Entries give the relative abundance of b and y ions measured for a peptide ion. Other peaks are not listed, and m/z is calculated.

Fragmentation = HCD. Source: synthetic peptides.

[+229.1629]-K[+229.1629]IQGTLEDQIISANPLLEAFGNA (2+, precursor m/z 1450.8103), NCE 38
261.119 3 y3
408.188 5 y4
479.225 3 y5
587.428 50 b1
700.512 26 b2
828.571 29 b3
849.514 100 b11++
885.592 11 b4
893.030 45 b12++
928.548 16 b13++
931.488 5 y9
985.570 79 b14++
986.640 18 b5
1034.096 8 b15++
1090.638 3 b16++
1099.724 16 b6
1228.767 24 b7
1343.793 61 b8
1471.852 32 b9
1584.936 18 b10
1698.020 8 b11
1856.089 3 b13
1970.132 3 b14

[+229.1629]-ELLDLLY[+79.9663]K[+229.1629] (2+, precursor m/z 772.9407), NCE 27
359.213 41 b1
376.276 24 y1
472.297 29 b2
585.381 34 b3
619.305 23 y2
700.408 100 b4
732.389 19 y3
813.492 17 b5
845.474 73 y4
926.576 15 b6
960.500 22 y5
1073.584 17 y6
1169.606 5 b7
1186.669 13 y7

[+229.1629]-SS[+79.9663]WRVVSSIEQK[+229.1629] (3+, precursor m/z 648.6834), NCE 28
317.202 4 b1
376.276 16 y1
413.694 49 b4++
463.228 31 b5++
484.201 26 b2
504.334 22 y2
512.763 54 b6++
556.279 11 b7++
633.377 36 y3
637.885 11 y9++
656.337 21 b9++
720.858 29 b10++
730.925 100 y10++
746.461 8 y4
784.887 9 b11++
833.493 7 y5
920.525 14 y6
1019.593 8 y7
1118.662 10 y8

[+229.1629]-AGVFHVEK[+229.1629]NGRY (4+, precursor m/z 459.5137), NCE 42
120.081 57 imm. F
182.081 3 y1
301.207 16 b1
358.229 82 b2
371.216 5 b5++
395.204 3 y3
411.230 2 y8+++
433.756 6 y5++
457.297 100 b3
498.277 16 y6++
509.247 4 y4
547.811 30 y7++
604.366 63 b4
616.341 8 y8++
689.875 3 y9++
739.409 2 y10++
741.424 4 b5
866.505 2 y5
995.547 2 y6
1094.616 2 y7

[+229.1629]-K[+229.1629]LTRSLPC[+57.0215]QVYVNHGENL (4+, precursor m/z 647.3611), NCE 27
132.102 8 y1
246.145 19 y2
418.948 4 b7+++
432.209 8 y4
472.292 15 b8+++
514.978 65 b9+++
548.001 100 b10+++
569.268 19 y5
602.355 38 b11+++
635.378 31 b12+++
673.392 50 b13+++
683.311 12 y6
707.934 8 b8++
719.079 23 b14+++
738.086 15 b15+++
771.963 27 b9++
781.100 23 b16+++
782.379 15 y7
819.114 15 b17+++
821.497 19 b10++
903.029 12 b11++
945.442 31 y8
952.563 12 b12++
1009.585 15 b13++
1044.511 8 y9

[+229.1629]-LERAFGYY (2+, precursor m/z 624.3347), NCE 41
182.081 94 y1
343.254 78 b1
345.145 36 y2
350.221 11 b4++
423.755 14 b5++
452.266 36 b6++
472.297 100 b2
533.798 8 b7++
628.398 11 b3
699.435 6 b4
776.373 33 y6
846.503 6 b5
903.525 11 b6
905.415 17 y7
1066.588 3 b7

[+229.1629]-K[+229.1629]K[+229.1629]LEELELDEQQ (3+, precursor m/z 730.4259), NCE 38
147.076 43 y1
275.135 5 y2
294.218 2 b1++
472.847 7 b2++
529.389 5 b3++
587.428 5 b1
593.910 24 b4++
658.431 59 b5++
714.973 33 b6++
779.495 100 b7++
836.037 19 b8++
893.550 99 b9++
958.071 24 b10++
1022.101 5 b11++

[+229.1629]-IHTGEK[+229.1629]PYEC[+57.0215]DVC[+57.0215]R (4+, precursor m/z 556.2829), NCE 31
175.119 42 y1
240.660 23 b2++
291.184 15 b3++
319.695 8 b4++
335.150 12 y2
343.254 15 b1
355.141 4 y5++
375.566 62 b6+++
384.216 23 b5++
407.917 12 b7+++
434.218 27 y3
462.271 15 b8+++
480.313 38 b2
505.285 23 b9+++
549.245 23 y4
549.721 50 y8++
558.629 4 b10+++
562.845 100 b6++
596.971 12 b11+++
683.338 4 b13+++
692.903 4 b8++
709.276 46 y5
728.350 23 y9++
757.424 8 b9++
767.425 8 b5
792.871 12 y10++
821.382 38 y11++
838.318 38 y6
871.906 15 y12++
1001.382 27 y7
1098.434 42 y8

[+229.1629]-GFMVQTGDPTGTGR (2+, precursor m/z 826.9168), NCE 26
175.119 4 y1
287.192 2 b1
434.260 4 b2
565.301 8 b3
588.310 100 y6
664.369 7 b4
760.358 1 y8
792.428 6 b5
861.406 3 y9
893.475 3 b6
950.497 1 b7
989.465 4 y10
1065.524 77 b8
1088.533 3 y11
1219.574 2 y12
1263.624 1 b10
1366.642 1 y13
1478.715 2 b13

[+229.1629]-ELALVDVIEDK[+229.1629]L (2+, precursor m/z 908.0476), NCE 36
359.213 68 b1
472.297 54 b2
489.360 100 y2
543.334 94 b3
604.387 22 y3
656.418 70 b4
733.429 27 y4
755.486 29 b5
842.500 8 b11++
846.513 26 y5
870.513 71 b6
945.582 27 y6
969.582 30 b7
1060.609 39 y7
1082.666 12 b8
1159.677 30 y8
1211.708 7 b9
1272.761 19 y9
1326.735 28 b10
1343.798 14 y10
1456.882 10 y11

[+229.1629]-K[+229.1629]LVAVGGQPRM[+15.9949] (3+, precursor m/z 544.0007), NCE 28
166.053 17 y1
294.218 20 b1++
350.760 39 b2++
400.294 100 b3++
419.207 6 y3
435.812 77 b4++
485.347 57 b5++
513.857 19 b6++
542.368 8 b7++
604.287 6 y5
606.397 59 b8++
661.309 23 y6
760.377 14 y7
831.414 22 y8
930.483 4 y9
1043.567 3 y10

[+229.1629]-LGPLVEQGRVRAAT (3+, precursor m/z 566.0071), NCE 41
120.066 13 y1
191.103 4 y2
343.254 24 b1
365.720 3 y7++
400.276 100 b2
418.241 4 y4
429.749 26 y8++
494.270 1 y9++
497.328 6 b3
517.309 21 y5
543.804 1 y10++
590.356 7 b9++
610.413 99 b4
639.890 4 b10++
648.873 9 y12++
677.383 22 y13++
709.481 25 b5
730.432 3 y7
838.524 13 b6
858.490 1 y8
987.533 1 y9

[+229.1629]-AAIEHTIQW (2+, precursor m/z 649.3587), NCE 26
205.097 1 y1
333.156 20 y2
372.244 2 b2
376.219 15 b5++
426.742 55 b6++
446.240 3 y3
483.285 22 b7++
485.328 5 b3
547.314 100 b8++
614.371 17 b4
684.346 3 y5
751.430 18 b5
852.478 28 b6
965.562 30 b7
1093.620 1 b8

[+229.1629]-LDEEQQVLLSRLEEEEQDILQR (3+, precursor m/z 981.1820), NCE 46
175.119 100 y1
303.178 24 y2
343.254 35 b1
416.262 19 y3
451.241 2 y7++
458.281 84 b2
529.346 87 y4
587.324 55 b3
644.373 8 y5
716.366 61 b4
770.930 5 b11++
772.431 10 y6
844.425 43 b5
891.994 2 b13++
901.474 8 y7
956.515 5 b14++
972.484 39 b6
1021.036 3 b15++
1030.516 9 y8
1071.552 18 b7
1159.559 5 y9
1184.636 6 b8
1288.602 4 y10
1401.686 4 y11